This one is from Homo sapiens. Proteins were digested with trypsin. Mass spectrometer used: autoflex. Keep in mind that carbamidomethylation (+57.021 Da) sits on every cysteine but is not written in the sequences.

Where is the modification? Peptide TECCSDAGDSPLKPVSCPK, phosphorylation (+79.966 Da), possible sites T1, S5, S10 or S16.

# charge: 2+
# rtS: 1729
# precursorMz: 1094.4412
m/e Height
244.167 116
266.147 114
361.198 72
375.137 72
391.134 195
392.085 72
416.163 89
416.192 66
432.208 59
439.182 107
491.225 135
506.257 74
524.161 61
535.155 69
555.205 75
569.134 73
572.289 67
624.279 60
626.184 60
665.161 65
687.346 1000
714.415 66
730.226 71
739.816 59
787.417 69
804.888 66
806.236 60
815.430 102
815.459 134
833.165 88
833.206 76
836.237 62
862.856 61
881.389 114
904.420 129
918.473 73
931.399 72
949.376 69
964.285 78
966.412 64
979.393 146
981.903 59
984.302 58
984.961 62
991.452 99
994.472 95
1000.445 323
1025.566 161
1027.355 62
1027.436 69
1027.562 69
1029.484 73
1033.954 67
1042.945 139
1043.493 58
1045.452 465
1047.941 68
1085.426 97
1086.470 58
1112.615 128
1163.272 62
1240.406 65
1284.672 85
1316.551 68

The site is S5: TECCS(+79.97)DAGDSPLKPVSCPK. Judged by b3 at 391.134 and y17²⁺ at 979.393, the fit is to S5 and not to T1. y10 at 1112.615 and y12 at 1284.672 can be matched with the modification on S5, but not with it on S10. For y4 at 491.225, y6 at 687.346 and y9 at 1025.566, S5 gives a match and placement on S16 gives none.

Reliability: 95%
Identified fragments: 244.167 is y2; 391.134 is b3; 491.225 is y4; 572.289 is y5-H2O; 687.346 is y6; 806.236 is b7-H3PO4; 815.430 is y7; 979.393 is y17²⁺; 1025.566 is y9; 1045.452 is p-H3PO4²⁺; 1085.426 is p-H2O²⁺; 1112.615 is y10; 1284.672 is y12